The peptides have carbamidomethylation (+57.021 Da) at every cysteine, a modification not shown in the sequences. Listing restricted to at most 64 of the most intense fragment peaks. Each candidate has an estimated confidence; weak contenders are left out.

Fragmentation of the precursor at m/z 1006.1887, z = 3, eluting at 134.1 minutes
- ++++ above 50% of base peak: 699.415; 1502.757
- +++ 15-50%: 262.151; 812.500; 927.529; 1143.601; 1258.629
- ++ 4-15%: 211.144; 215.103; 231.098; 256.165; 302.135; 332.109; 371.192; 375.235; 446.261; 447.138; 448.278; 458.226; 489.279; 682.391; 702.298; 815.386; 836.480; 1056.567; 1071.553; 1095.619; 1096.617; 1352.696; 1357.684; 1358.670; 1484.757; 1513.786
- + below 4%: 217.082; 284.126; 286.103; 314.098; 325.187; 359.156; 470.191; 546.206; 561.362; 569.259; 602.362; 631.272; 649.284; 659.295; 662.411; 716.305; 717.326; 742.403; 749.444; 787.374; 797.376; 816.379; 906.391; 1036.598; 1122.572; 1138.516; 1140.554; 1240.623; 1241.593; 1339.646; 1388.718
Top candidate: DELIPEYLNFIRGVVDSEDLPLNISR (high, 90%)
PTMs: none | Elemental formula: C135H214N34O44 | Protein: Heat shock protein HSP 90-beta (HSP90AB1, P08238) | Position in protein: 367-392 | Species: Homo sapiens | Measured neutral mass: 3015.544 Da | Residues whose order the peaks leave open: D1-R12, G13-V14, S25-R26
Interpreted peaks: 211.144 = IP internal, 215.103 = VD internal, 217.082 = a2, 256.165 = GVV internal, 262.151 = y2, 284.126 = VDS-18 internal, 302.135 = VDS internal, 314.098 = DSE-18 internal, 325.187 = PLN internal, 332.109 = DSE internal, 371.192 = GVVD internal, 375.235 = y3, 447.138 = DSED internal, 489.279 = y4, 602.362 = y5, 682.391 = y6-17, 699.415 = y6, 812.500 = y7, 927.529 = y8, 1056.567 = y9, 1143.601 = y10, 1240.623 = y11-18, 1241.593 = y11-17, 1258.629 = y11, 1357.684 = y12, 1513.786 = y14

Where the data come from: The sample analysed here came from Homo sapiens. The sample: material: colon mucosa biopsy; clinical group: rheumatoid arthritis, gastrointestinal healthy; method: label-free LC-MS/MS, Q Exactive Plus, positive DDA. Precursors were fragmented using HCD.